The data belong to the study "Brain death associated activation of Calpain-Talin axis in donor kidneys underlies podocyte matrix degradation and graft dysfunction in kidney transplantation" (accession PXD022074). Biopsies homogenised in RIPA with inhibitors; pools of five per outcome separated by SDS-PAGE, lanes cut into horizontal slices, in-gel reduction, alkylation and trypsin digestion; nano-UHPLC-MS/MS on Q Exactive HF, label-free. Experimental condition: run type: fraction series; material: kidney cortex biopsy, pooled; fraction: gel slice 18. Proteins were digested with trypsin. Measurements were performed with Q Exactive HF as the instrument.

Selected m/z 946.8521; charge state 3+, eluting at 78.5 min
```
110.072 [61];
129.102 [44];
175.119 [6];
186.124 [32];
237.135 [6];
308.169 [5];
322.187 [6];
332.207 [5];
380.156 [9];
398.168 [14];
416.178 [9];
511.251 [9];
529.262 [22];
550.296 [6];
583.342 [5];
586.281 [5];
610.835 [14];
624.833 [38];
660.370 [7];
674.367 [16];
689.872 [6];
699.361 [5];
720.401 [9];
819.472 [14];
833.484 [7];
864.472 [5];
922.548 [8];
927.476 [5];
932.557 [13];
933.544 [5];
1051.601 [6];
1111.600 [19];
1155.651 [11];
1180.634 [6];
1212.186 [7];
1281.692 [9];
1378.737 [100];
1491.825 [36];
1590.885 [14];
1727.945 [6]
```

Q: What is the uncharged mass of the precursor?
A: Neutral mass: 2837.534 Da; formula: (m/z − 1.00728) × 3.

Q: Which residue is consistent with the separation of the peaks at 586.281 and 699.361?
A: That is a gap of 113.080, so it matches leucine or isoleucine (L/I) (residue mass 113.084).

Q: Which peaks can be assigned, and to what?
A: 1378.737 y11, 110.072 imm(H), 624.833 b12++, 1491.825 y12, 186.124 internal GK, 529.262 b5, 1111.600 b11, 674.367 b13++, 1590.885 y13, 398.168 b4-H2O, 1155.651 y20++, 511.251 b5-H2O, 416.178 b4, 1281.692 y10, 922.548 y7, 1212.186 y21++, 689.872 y11++, 322.187 y2, 237.135 internal HV, 1051.601 y8, 1180.634 y9, 175.119 y1, 1727.945 y14, 308.169 internal AHV, 586.281 b6, 927.476 b9, 864.472 y14++, 699.361 b7

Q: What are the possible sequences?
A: DDGKIGIVELAHVLPTEENFLLLFR
Conf.: 99%

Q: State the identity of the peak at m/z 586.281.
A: The ion b6 accounts for m/z 586.281: the first 6 residues (DDGKIG), charge 1+.

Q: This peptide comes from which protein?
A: Calbindin (CALB1, P05937), residues 69 to 93.